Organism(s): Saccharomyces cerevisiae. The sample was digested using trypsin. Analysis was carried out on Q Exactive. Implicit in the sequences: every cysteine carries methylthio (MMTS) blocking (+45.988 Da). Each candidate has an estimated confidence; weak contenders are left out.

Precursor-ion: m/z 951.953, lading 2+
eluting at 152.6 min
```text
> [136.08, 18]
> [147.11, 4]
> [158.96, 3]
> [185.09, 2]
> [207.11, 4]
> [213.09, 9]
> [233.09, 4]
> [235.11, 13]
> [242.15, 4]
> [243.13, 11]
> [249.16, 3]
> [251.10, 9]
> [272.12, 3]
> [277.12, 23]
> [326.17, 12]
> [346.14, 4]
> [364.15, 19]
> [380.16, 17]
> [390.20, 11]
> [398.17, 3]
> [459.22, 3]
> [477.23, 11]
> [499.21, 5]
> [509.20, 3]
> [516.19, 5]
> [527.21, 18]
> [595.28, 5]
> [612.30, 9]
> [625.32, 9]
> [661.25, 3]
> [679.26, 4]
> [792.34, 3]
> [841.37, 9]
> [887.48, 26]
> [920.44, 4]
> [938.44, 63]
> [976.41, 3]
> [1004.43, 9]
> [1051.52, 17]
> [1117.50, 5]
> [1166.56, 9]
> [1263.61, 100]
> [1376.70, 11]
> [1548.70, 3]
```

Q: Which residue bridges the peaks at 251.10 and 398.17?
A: The residue matching the gap of 147.07 is phenylalanine (F), residue mass 147.07.

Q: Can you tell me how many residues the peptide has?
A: Residues: 16.

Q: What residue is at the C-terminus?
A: Residue: lysine (K).

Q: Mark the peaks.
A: y1 +K = 147.11, y5 = 625.32, y8 +PSE = 938.44, y9 +I = 1051.52, y10 +D = 1166.56, y11 +P = 1263.61, y12 +L = 1376.70, b2 +YS = 251.10, b3 +F = 398.17, b4 +E = 527.21, y8-H2O = 920.44, b2-H2O = 233.09, b3-H2O = 380.16, b4-H2O = 509.20, int(PS) = 185.09, int(SF-CO) = 207.11, int(PD) = 213.09, int(SF) = 235.11, int(EL) = 243.13, int(FE) = 277.12, int(LPD) = 326.17, int(SFE-H2O) = 346.14, int(SFE) = 364.15, int(FEL) = 390.20, int(SFEL) = 477.23, int(PSESD) = 516.19, int(PSESDY) = 679.26, Y immonium = 136.08

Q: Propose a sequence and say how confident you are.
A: YSFELPDIPSESDYLK (prob. 0.99)

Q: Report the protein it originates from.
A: DNA polymerase alpha catalytic subunit A (POL1, P13382), residues 432 to 447.

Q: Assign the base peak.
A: m/z 1263.61 is assigned as y11, that is, the last 11 residues (PDIPSESDYLK), charge 1+.